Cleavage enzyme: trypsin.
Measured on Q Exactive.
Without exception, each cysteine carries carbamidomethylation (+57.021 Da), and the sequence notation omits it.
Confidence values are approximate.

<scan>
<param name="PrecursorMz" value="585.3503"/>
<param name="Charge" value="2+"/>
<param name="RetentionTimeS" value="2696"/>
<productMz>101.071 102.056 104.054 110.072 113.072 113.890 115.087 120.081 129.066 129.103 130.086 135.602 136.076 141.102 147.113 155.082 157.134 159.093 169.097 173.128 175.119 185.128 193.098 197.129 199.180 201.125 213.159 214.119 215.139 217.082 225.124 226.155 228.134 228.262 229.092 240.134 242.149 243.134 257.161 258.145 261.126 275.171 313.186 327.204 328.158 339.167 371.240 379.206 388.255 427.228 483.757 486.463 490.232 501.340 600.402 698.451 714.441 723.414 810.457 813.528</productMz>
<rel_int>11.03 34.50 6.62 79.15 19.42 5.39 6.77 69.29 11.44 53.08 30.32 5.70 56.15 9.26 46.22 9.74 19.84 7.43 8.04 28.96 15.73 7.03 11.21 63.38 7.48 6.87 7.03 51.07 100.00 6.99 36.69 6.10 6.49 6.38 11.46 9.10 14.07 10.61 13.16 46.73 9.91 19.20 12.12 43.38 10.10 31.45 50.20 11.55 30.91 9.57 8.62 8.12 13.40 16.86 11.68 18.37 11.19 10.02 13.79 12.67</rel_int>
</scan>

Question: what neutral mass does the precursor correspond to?
The calculation (m/z − 1.00728) × 2 returns 1168.686 Da.

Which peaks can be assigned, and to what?
147.113 -> y1 +K | 275.171 -> y2 +Q | 388.255 -> y3 +I | 501.340 -> y4 +I | 600.402 -> y5 +V | 714.441 -> y6 +N | 813.528 -> y7 +V | 243.134 -> b2 +EL | 129.103 -> y1-H2O | 130.086 -> y1-NH3 | 257.161 -> y2-H2O | 258.145 -> y2-NH3 | 225.124 -> b2-H2O | 339.167 -> b3-H2O | 102.056 -> a1 | 215.139 -> a2 | 313.186 -> VNV internal | 327.204 -> LNV internal | 427.228 -> NVNV internal | 101.071 -> Q immonium

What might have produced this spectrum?
ELNVNVIIQK (0.99)

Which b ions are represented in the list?
b2.